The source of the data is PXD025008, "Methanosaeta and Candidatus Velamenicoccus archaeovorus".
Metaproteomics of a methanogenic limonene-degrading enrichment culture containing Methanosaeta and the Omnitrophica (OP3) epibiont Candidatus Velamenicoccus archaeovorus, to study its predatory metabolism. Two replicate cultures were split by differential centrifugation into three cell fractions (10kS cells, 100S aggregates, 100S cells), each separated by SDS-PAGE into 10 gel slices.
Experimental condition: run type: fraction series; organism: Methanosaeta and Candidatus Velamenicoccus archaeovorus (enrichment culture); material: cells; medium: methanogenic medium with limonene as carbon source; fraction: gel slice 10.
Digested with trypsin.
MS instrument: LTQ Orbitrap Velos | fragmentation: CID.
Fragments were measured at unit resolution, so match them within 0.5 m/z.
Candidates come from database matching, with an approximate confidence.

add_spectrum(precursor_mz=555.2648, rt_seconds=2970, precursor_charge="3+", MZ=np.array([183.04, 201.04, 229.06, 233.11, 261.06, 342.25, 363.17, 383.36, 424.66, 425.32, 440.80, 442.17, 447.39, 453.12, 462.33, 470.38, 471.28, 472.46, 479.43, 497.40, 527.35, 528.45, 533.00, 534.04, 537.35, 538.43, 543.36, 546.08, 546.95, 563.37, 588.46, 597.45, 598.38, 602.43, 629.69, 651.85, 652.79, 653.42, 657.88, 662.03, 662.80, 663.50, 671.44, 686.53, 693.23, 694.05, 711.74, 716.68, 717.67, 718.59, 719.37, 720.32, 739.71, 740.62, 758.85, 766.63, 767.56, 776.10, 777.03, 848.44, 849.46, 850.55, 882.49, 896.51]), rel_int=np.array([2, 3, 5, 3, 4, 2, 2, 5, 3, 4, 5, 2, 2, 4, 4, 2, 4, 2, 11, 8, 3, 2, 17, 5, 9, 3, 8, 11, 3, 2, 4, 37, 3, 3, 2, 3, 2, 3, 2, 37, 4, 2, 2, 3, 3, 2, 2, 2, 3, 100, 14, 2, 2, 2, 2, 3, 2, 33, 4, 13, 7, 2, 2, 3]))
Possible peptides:
1. LDLEEALDGM(ox)EKER, probability 0.99
Modified residues: oxidation on M10 | Molecular formula: C68H114N18O28S | Calculated monoisotopic mass: 1662.7771 Da | Error: -2.7 ppm | Matched intensity: 57% | Bond coverage: 7 of 13 | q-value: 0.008 | Order taken from the database: D8-R14
Labelled peaks:
| m/z | ion |
|---|---|
| 201.04 | a2 |
| 229.06 | b2 |
| 342.25 | b3 |
| 440.80 | y7^2+ |
| 471.28 | b4 |
| 497.40 | y8^2+ |
| 533.00 | y9^2+ |
| 597.45 | y10^2+ |
| 662.03 | y11^2+ |
| 718.59 | y12^2+ |
| 776.10 | y13^2+ |